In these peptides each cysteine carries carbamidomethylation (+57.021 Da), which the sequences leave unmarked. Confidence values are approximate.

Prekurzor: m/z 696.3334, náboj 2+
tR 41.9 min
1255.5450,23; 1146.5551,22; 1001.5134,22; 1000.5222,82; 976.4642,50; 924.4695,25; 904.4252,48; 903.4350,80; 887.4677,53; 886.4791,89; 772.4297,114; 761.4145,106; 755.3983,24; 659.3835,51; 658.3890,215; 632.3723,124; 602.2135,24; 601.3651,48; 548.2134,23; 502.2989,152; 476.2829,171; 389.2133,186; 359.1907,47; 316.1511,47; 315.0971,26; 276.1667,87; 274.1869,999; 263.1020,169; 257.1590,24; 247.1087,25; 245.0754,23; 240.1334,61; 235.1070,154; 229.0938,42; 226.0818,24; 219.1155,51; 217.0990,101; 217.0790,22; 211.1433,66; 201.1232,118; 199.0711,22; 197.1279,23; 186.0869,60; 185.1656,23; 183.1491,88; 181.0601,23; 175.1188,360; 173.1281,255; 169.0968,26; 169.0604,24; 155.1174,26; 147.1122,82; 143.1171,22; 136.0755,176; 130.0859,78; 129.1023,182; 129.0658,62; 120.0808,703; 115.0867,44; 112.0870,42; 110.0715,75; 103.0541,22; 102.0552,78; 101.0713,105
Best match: FDENNNGVIDVR
Match confidence: secure
Modified residues: none | Calculated mass: 1390.6477 Da | Cleavages seen: 10 of 11 | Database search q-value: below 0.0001 | Protein: Uncharacterized protein (PANT1444_LOCUS16338, A0A7S0F2C4) | Position in protein: 64-75 | Measured neutral mass: 1390.652 Da | Residues whose order the peaks leave open: F1-D2
Matched peaks:
mz,ion
274.1869,y2
120.0808,immonium F
175.1188,y1
658.3890,y6
389.2133,y3
263.1020,b2
235.1070,a2
502.2989,y4
772.4297,y7
886.4791,y8
1000.5222,y9
102.0552,immonium E
601.3651,y5
229.0938,int(NN)
112.0870,immonium R-NH3
257.1590,y2-NH3
602.2135,b5-H2O
755.3983,y7-NH3
245.0754,int(DE)

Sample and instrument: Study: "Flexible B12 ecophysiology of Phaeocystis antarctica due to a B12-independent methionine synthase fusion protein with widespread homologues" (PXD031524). Species sampled: Phaeocystis antarctica. Proteins were proteolysed with trypsin. MS used: Q Exactive.